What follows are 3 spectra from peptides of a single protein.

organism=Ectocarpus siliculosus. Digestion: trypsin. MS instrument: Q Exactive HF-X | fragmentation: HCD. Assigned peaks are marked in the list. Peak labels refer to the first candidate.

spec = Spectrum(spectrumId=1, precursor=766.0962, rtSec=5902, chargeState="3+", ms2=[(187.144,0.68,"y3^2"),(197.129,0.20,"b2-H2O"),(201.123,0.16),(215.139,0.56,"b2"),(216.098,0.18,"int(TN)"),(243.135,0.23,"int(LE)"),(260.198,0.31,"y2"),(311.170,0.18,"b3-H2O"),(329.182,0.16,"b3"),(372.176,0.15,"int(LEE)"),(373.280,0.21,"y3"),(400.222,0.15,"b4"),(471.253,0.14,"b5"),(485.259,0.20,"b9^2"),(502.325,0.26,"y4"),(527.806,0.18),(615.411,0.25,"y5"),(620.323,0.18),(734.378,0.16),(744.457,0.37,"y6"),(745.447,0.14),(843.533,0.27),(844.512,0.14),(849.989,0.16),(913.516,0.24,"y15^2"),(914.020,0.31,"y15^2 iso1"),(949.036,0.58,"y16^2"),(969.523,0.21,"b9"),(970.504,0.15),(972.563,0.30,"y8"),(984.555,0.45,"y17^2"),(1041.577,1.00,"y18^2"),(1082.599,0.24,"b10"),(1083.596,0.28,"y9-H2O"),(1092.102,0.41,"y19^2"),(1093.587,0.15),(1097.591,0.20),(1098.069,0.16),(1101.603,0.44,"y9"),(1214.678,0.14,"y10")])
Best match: LTNAAQVRDILEEVEIEIIK
Certainty: 99%

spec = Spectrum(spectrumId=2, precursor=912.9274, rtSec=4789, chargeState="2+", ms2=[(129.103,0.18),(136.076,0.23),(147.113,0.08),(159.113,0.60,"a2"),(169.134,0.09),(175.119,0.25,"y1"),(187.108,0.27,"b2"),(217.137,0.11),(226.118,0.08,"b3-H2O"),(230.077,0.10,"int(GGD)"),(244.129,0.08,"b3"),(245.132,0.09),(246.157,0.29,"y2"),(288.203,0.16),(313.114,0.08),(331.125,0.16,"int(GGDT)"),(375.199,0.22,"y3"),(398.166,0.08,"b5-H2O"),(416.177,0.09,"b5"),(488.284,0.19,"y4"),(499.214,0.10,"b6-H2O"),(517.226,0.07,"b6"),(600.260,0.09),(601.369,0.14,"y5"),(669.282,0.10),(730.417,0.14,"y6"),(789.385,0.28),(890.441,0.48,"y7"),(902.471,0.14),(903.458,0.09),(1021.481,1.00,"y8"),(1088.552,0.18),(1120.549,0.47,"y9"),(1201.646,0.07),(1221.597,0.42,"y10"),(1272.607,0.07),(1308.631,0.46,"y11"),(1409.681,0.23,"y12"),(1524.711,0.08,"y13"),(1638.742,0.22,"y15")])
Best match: SVGGDTSTVMC(cam)ELLEAR
Certainty: 99%

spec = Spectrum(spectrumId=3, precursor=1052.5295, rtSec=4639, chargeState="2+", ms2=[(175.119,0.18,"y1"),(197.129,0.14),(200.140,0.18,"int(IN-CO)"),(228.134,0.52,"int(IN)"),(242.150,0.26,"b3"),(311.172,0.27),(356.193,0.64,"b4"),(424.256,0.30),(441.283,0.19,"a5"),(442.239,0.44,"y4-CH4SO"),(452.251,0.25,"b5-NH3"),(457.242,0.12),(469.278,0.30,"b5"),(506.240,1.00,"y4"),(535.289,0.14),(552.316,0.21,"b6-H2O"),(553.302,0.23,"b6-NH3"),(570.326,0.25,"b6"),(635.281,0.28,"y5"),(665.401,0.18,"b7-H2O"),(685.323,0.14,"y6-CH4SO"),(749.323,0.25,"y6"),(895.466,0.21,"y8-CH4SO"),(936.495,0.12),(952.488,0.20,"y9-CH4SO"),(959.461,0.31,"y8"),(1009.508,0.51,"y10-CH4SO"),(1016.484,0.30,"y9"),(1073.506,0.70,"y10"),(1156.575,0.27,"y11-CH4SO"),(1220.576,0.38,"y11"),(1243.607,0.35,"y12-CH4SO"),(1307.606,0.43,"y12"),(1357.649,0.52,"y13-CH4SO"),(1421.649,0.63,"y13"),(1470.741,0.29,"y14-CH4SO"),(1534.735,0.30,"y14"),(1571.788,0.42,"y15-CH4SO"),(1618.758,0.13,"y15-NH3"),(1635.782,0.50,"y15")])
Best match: GAINITLNSFGGPLNEPSM(ox)R
Certainty: 99%

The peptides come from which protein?
V-type proton ATPase subunit (Esi_0000_0121, D8LAZ9).

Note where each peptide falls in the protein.
LTNAAQVRDILEEVEIEIIK (188-207), SVGGDTSTVMCELLEAR (224-240), GAINITLNSFGGPLNEPSMR (244-263).

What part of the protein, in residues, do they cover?
Of the 396 residues in the protein, the peptides cover 57, or 14%.